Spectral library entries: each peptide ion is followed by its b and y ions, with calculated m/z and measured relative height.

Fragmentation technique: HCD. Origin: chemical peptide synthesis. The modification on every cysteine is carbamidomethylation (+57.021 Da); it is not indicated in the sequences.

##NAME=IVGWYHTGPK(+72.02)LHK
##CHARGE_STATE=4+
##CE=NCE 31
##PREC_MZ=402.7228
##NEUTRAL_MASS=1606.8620
142.589 : 0.02 = y2^2
147.113 : 0.43 = y1
213.160 : 0.30 = b2
251.154 : 0.07 = y6^3
270.181 : 0.03 = b3
284.172 : 0.37 = y2
299.190 : 0.04 = y4^2
347.716 : 0.04 = y5^2
376.227 : 0.21 = y6^2
384.877 : 0.09 = y9^3
397.256 : 0.14 = y3
426.751 : 0.07 = y7^2
429.219 : 0.04 = b7^2
446.903 : 0.15 = y10^3
465.910 : 0.31 = y11^3
495.280 : 0.46 = y8^2
498.933 : 0.02 = y12^3
506.256 : 0.02 = b9^2
576.812 : 1.00 = y9^2
597.372 : 0.10 = y4
606.314 : 0.01 = b10^2
662.856 : 0.02 = b11^2
669.851 : 0.03 = y10^2
694.425 : 0.17 = y5
698.362 : 0.75 = y11^2
751.446 : 0.39 = y6
852.494 : 0.49 = y7
989.553 : 0.07 = y8
1011.505 : 0.02 = b9
1152.616 : 0.03 = y9

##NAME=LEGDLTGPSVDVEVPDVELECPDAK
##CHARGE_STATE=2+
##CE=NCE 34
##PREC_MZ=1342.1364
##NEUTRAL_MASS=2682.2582
147.113 : 0.08 = y1
218.150 : 0.35 = y2
243.134 : 0.31 = b2
300.155 : 0.08 = b3
333.177 : 0.14 = y3
415.182 : 0.27 = b4
430.230 : 0.86 = y4
590.260 : 0.77 = y5
629.314 : 0.09 = b6
686.327 : 0.09 = y12^2
686.336 : 0.09 = b7
719.303 : 0.31 = y6
783.388 : 0.09 = b8
832.387 : 0.28 = y7
961.430 : 0.23 = y8
1060.498 : 0.27 = y9
1272.578 : 1.00 = y11
1371.646 : 0.11 = y12
1500.689 : 0.09 = y13

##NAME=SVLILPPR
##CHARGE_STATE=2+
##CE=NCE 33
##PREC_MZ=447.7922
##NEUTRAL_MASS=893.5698
175.119 : 0.54 = y1
187.108 : 0.08 = b2
272.172 : 0.08 = y2
300.192 : 0.16 = b3
369.224 : 1.00 = y3
413.276 : 0.26 = b4
482.309 : 0.82 = y4

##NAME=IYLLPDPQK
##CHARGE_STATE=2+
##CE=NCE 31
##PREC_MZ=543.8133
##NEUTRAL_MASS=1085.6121
147.113 : 0.45 = y1
275.171 : 0.07 = y2
277.155 : 0.91 = b2
292.656 : 0.01 = y5^2
349.198 : 0.06 = y6^2
372.224 : 1.00 = y3
390.239 : 0.41 = b3
405.740 : 0.01 = y7^2
487.251 : 0.19 = y4
584.304 : 0.86 = y5
697.388 : 0.44 = y6
810.472 : 0.45 = y7
973.535 : 0.17 = y8

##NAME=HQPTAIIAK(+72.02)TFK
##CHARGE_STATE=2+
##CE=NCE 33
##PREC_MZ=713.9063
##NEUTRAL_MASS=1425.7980
147.113 : 0.09 = y1
266.125 : 0.83 = b2
294.181 : 0.07 = y2
395.229 : 0.07 = y3
595.345 : 0.11 = y4
648.346 : 0.02 = b6
666.382 : 0.15 = y5
761.430 : 0.02 = b7
779.466 : 0.17 = y6
832.468 : 0.03 = b8
892.550 : 0.07 = y7
963.587 : 0.04 = y8
1032.584 : 0.02 = b9
1064.635 : 0.06 = y9
1161.688 : 1.00 = y10
1289.746 : 0.02 = y11

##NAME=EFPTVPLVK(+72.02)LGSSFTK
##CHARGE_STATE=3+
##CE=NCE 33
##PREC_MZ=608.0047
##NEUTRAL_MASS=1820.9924
147.113 : 0.11 = y1
248.160 : 0.17 = y2
277.118 : 0.10 = b2
370.203 : 0.01 = y7^2
374.171 : 0.02 = b3
395.229 : 0.12 = y3
470.261 : 0.06 = y8^2
475.219 : 0.01 = b4
482.261 : 0.09 = y4
519.795 : 0.02 = y9^2
569.293 : 0.12 = y5
574.287 : 0.10 = b5
624.864 : 0.13 = y11^2
626.314 : 1.00 = y6
671.340 : 0.06 = b6
674.398 : 0.01 = y12^2
739.398 : 0.71 = y7
784.424 : 0.03 = b7
883.492 : 0.03 = b8
939.515 : 0.37 = y8
1038.583 : 0.18 = y9
1083.609 : 0.01 = b9
1151.667 : 0.04 = y10
1248.720 : 0.25 = y11
1347.788 : 0.02 = y12
1448.836 : 0.02 = y13

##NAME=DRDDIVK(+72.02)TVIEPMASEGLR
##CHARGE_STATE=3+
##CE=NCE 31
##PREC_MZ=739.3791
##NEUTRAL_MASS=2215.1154
175.119 : 0.29 = y1
272.135 : 0.11 = b2
345.224 : 0.01 = y3
430.718 : 0.11 = y8^2
457.733 : 0.05 = b7^2
474.267 : 0.07 = y4
502.189 : 0.09 = b4
557.791 : 0.02 = b9^2
561.299 : 0.02 = y5
614.333 : 0.03 = b10^2
615.273 : 0.27 = b5
632.336 : 0.07 = y6
714.342 : 0.13 = b6
727.380 : 0.01 = b12^2
763.377 : 0.18 = y7
801.432 : 0.02 = y14^2
860.429 : 1.00 = y8
914.458 : 0.14 = b7
936.456 : 0.01 = b16^2
989.472 : 0.32 = y9
1015.505 : 0.11 = b8
1102.556 : 0.51 = y10
1114.574 : 0.16 = b9
1201.625 : 0.04 = y11
1227.658 : 0.03 = b10
1356.701 : 0.02 = b11

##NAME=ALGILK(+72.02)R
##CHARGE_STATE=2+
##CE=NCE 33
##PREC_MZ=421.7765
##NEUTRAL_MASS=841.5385
175.119 : 0.14 = y1
185.128 : 0.14 = b2
242.150 : 0.08 = b3
301.205 : 0.01 = y4^2
355.234 : 0.01 = b4
375.235 : 0.07 = y2
386.258 : 0.01 = y6^2
488.319 : 0.31 = y3
601.403 : 0.09 = y4
658.425 : 1.00 = y5
771.509 : 0.04 = y6

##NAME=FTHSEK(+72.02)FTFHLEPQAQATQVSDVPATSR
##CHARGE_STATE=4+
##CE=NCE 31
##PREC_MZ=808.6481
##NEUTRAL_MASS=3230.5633
175.119 : 0.17 = y1
249.123 : 0.04 = b2
262.151 : 0.03 = y2
266.148 : 0.16 = y5^2
268.129 : 0.01 = b6^3
363.199 : 0.04 = y3
386.182 : 0.09 = b3
401.690 : 0.02 = b6^2
434.236 : 0.03 = y4
466.246 : 0.01 = y9^2
473.214 : 0.02 = b4
475.224 : 0.02 = b7^2
525.748 : 0.03 = b8^2
530.275 : 0.07 = y10^2
531.289 : 0.81 = y5
580.799 : 0.02 = y11^2
601.290 : 0.03 = b14^3
602.257 : 0.06 = b5
616.318 : 0.02 = y12^2
624.969 : 0.03 = b15^3
630.357 : 0.38 = y6
667.812 : 0.07 = b10^2
680.347 : 0.01 = y13^2
691.334 : 0.05 = b17^3
724.354 : 0.04 = b11^2
725.016 : 0.05 = b18^3
745.384 : 0.28 = y7
767.703 : 0.02 = b19^3
788.875 : 0.40 = b12^2
800.725 : 0.01 = b20^3
802.373 : 0.05 = b6
832.416 : 1.00 = y8
837.402 : 0.08 = b13^2
892.942 : 0.03 = y17^2
901.431 : 0.40 = b14^2
920.459 : 0.01 = y24^3
931.484 : 0.43 = y9
936.949 : 0.20 = b15^2
949.441 : 0.05 = b7
1000.979 : 0.16 = b16^2
1036.497 : 0.18 = b17^2
1050.489 : 0.01 = b8
1059.543 : 0.20 = y10
1087.021 : 0.05 = b18^2
1091.548 : 0.02 = y20^2
1151.050 : 0.04 = b19^2
1160.591 : 0.05 = y11
1197.557 : 0.06 = b9
1200.585 : 0.01 = b20^2
1231.628 : 0.07 = y12
1301.614 : 0.01 = b22^2
1334.616 : 0.02 = b10
1359.686 : 0.01 = y13
1447.700 : 0.05 = b11
1576.743 : 0.16 = b12
1801.854 : 0.02 = b14

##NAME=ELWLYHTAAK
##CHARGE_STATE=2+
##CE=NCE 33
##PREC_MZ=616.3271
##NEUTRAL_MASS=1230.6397
147.113 : 1.00 = y1
218.150 : 0.24 = y2
243.134 : 0.43 = b2
289.187 : 0.15 = y3
390.235 : 0.34 = y4
429.213 : 0.20 = b3
495.264 : 0.26 = y8^2
527.294 : 0.63 = y5
690.357 : 0.85 = y6
803.441 : 0.75 = y7
989.520 : 0.57 = y8

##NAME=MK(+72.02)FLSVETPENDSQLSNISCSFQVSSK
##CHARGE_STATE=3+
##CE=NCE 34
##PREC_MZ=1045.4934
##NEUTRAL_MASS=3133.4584
147.113 : 0.45 = y1
234.145 : 0.32 = y2
321.177 : 1.00 = y3
332.164 : 0.98 = b2
420.245 : 0.31 = y4
479.232 : 0.81 = b3
548.304 : 0.46 = y5
592.316 : 0.36 = b4
695.372 : 0.24 = y6
732.340 : 0.23 = b12^2
782.404 : 0.39 = y7
1008.507 : 0.33 = b8

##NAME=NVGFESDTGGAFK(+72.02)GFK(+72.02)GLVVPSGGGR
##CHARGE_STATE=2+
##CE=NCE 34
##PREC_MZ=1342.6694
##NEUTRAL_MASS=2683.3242
175.119 : 0.05 = y1
214.119 : 0.08 = b2
271.140 : 0.05 = b3
346.183 : 0.04 = y4
418.208 : 0.01 = b4
433.215 : 0.03 = y5
530.268 : 1.00 = y6
629.337 : 0.31 = y7
728.405 : 0.11 = y8
841.489 : 0.04 = y9
898.510 : 0.20 = y10
1098.627 : 0.10 = y11
1245.695 : 0.05 = y12
1302.716 : 0.21 = y13
1502.833 : 0.10 = y14
1649.901 : 0.07 = y15
1720.938 : 0.03 = y16
1777.960 : 0.04 = y17
1834.981 : 0.06 = y18
1936.029 : 0.03 = y19

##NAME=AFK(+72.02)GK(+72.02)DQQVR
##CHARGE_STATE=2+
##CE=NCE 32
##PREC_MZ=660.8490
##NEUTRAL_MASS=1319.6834
175.119 : 0.19 = y1
219.113 : 0.14 = b2
274.187 : 0.07 = y2
402.246 : 0.06 = y3
419.229 : 0.26 = b3
423.227 : 0.01 = y6^2
460.230 : 0.01 = b7^2
476.250 : 0.02 = b4
530.305 : 0.18 = y4
551.796 : 0.29 = y8^2
625.330 : 0.05 = y9^2
645.331 : 0.23 = y5
676.366 : 0.01 = b5
791.393 : 0.01 = b6
845.448 : 0.14 = y6
902.469 : 1.00 = y7
919.452 : 0.01 = b7
1047.510 : 0.01 = b8
1102.585 : 0.33 = y8
1249.654 : 0.01 = y9